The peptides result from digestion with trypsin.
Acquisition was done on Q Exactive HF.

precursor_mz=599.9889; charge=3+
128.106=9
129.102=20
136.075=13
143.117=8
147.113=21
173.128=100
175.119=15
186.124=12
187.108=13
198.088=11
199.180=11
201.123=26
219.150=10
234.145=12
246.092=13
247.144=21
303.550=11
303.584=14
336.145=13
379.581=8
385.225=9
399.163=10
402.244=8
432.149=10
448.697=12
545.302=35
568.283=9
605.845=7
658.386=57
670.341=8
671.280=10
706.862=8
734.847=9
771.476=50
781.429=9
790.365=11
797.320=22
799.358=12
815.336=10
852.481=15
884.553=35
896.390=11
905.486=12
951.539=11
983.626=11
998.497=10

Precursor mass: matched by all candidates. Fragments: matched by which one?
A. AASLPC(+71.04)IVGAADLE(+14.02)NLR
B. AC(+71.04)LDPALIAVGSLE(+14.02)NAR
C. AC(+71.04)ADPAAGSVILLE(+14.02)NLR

Best fit: C

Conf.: 90%
Fragment matches:
m/z 175.119: y(1)
m/z 246.092: b(2)
m/z 385.225: y(3)-NH3
m/z 402.244: y(3)
m/z 432.149: b(4)
m/z 545.302: y(4)
m/z 658.386: y(5)
m/z 671.280: b(7)
m/z 771.476: y(6)
m/z 797.320: b(9)-H2O
m/z 815.336: b(9)
m/z 884.553: y(7)
m/z 896.390: b(10)-H2O
m/z 983.626: y(8)